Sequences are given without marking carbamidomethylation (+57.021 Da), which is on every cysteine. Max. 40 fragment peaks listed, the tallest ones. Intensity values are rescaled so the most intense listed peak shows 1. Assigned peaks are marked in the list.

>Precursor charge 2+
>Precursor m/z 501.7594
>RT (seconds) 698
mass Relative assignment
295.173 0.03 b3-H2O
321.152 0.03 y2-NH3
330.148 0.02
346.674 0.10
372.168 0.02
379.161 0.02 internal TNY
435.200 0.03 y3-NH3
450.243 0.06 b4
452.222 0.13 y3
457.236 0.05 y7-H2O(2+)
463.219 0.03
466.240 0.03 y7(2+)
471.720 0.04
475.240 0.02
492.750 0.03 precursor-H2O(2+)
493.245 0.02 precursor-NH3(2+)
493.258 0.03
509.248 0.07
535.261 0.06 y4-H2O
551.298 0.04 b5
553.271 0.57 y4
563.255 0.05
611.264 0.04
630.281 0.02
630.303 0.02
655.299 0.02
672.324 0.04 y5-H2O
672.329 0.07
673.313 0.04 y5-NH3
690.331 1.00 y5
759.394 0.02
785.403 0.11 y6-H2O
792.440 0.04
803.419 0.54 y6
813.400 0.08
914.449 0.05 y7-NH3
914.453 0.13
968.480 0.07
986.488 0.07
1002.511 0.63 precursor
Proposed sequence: AQIHTNYR
Probability correct: 99%
Modified residues: none
Molecular formula: C43H67N15O13
Matched intensity: 79%
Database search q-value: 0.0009
Protein's organism: Flavobacterium johnsoniae

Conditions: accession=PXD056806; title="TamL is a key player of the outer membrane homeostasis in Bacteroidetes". Derived from Flavobacterium johnsoniae. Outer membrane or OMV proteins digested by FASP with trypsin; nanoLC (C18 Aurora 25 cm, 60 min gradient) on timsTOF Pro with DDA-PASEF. The sample: medium: CYE medium. Digest: trypsin. Acquisition instrument: timsTOF Pro.